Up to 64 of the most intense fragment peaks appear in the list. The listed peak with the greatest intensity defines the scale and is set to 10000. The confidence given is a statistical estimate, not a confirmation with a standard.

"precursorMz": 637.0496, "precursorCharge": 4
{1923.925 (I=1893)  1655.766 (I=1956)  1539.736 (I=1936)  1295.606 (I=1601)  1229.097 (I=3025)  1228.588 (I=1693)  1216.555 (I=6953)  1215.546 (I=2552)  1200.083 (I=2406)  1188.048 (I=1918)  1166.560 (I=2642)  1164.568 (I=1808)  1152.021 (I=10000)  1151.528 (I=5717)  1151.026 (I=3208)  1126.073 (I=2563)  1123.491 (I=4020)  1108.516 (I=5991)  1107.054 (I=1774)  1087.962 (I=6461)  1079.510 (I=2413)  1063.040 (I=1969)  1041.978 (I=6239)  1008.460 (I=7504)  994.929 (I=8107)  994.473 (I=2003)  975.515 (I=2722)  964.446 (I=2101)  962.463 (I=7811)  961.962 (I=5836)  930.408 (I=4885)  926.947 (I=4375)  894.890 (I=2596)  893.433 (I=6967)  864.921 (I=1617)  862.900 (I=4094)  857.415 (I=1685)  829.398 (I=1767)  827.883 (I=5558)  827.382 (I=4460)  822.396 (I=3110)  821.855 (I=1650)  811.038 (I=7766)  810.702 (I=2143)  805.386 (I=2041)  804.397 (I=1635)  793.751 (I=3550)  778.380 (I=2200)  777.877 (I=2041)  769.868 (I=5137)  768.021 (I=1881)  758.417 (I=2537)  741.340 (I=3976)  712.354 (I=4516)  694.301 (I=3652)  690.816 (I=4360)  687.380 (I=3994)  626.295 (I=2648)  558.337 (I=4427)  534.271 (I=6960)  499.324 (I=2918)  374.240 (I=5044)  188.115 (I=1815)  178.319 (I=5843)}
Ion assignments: {"y13(2+)": 777.877, "z5": 558.337, "z6 +E": 687.380, "z7 +A": 758.417, "z10 +TC[Carbamidomethyl]F": 1166.560, "z11 +E": 1295.606, "z12(2+) +K": 712.354, "z13(2+) +D": 769.868, "z14(2+) +D": 827.382, "z15(2+) +A": 862.900, "z16(2+) +K": 926.947, "z19(2+) +KC[Carbamidomethyl]C[Carbamidomethyl]": 1151.026, "z20(2+) +E": 1215.546, "z20(3+)": 810.702, "c3 +VEK": 374.240, "c4 +C[Carbamidomethyl]": 534.271, "c5 +C[Carbamidomethyl]": 694.301, "c6 +K": 822.396, "c7 +A": 893.433, "c8 +D": 1008.460, "c9 +D": 1123.491, "c10(2+) +K": 626.295, "c11(2+) +E": 690.816, "c12(2+) +T": 741.340, "c14(2+) +C[Carbamidomethyl]F": 894.890, "c15(2+) +A": 930.408, "c16(2+) +E": 994.929, "c18(2+) +EG": 1087.962, "c20(3+) +KK": 811.038, "y10-18": 1164.568, "z13+1": 1539.736, "b10-18": 1216.555, "y13(2+) 13C": 778.380, "z14(2+) 13C": 827.883, "z19(2+) 13C": 1151.528, "z19(2+) 13C2": 1152.021}
Likeliest peptide: VEKC[Carbamidomethyl]C[Carbamidomethyl]KADDKETC[Carbamidomethyl]FAEEGKKL 0.99
Matched intensity: 66% | Backbone bonds with an ion: 17 of 20 | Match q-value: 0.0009 | Precursor neutral mass: 2544.169 Da

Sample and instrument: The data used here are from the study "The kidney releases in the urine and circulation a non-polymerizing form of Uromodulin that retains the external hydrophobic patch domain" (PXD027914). The sample comes from Homo sapiens. Immunoprecipitation with anti-THP+EHP antibody; urea denaturation, TCEP reduction, chloroacetamide alkylation, PNGase F deglycosylation, trypsin/LysC or chymotrypsin digestion, C18 cleanup; Orbitrap Fusion Lumos (CID or EThcD) or Exploris 480 with FAIMS. The sample: method: Orbitrap Fusion Lumos, chymotrypsin digest, EThcD. Proteolysis was carried out with chymotrypsin. Spectra were acquired by EThcD fragmentation.